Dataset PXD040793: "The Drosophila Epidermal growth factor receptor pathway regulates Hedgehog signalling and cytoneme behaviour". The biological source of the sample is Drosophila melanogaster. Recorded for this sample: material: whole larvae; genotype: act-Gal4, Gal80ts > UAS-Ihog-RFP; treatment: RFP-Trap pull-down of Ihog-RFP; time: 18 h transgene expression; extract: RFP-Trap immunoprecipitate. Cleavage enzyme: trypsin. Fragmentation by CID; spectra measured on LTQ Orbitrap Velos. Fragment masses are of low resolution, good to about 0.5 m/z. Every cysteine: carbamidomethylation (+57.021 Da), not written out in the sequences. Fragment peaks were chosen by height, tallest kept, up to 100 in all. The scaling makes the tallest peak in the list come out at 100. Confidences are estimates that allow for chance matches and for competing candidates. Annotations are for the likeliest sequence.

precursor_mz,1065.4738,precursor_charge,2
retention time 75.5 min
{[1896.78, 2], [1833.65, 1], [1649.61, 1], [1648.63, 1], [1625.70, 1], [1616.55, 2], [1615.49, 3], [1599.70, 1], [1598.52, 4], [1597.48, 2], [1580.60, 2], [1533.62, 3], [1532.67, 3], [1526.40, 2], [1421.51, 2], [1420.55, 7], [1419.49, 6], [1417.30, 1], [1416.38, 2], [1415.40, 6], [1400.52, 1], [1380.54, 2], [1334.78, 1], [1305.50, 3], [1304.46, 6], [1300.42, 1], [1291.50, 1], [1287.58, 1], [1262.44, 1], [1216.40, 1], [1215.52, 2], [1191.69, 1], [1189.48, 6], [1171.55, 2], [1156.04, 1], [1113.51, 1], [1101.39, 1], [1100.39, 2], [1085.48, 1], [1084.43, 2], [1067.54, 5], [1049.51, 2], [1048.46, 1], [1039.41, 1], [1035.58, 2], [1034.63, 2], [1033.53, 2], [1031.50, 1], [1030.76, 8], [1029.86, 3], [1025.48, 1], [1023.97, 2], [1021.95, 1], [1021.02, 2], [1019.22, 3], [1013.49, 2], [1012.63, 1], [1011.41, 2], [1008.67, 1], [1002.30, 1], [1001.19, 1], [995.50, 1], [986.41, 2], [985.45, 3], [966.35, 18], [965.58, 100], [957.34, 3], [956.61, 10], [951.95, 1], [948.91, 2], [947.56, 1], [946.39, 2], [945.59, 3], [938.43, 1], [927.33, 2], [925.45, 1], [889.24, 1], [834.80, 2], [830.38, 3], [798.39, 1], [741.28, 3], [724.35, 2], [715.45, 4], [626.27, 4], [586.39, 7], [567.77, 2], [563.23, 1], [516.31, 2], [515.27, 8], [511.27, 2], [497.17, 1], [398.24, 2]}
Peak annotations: 515.27 = y5, 586.39 = y6, 715.45 = y7, 830.38 = y8, 945.59 = y9, 1189.48 = y11, 1304.46 = y12, 1419.49 = y13, 1532.67 = y14, 965.58 = y18 2+, 1415.40 = b13, 1615.49 = b15, 1171.55 = y11-H2O, 956.61 = y18-H2O 2+, 1597.48 = b15-H2O, 1598.52 = b15-NH3, 516.31 = y5 M+1, 946.39 = y9 M+1, 1305.50 = y12 M+1, 1416.38 = b13 M+1, 1420.55 = y13 M+1, 1533.62 = y14 M+1, 1599.70 = b15-NH3 M+1, 1616.55 = b15 M+1
Top candidate: SLPANDLDDEDDDEAPLASK [99%]
Formula: C87H136N22O40 | Matched intensity: 59% | Bond coverage: 10 of 19 | Residues whose order the peaks leave open: S1-L2, P3-D6, E10-D11, P16-K20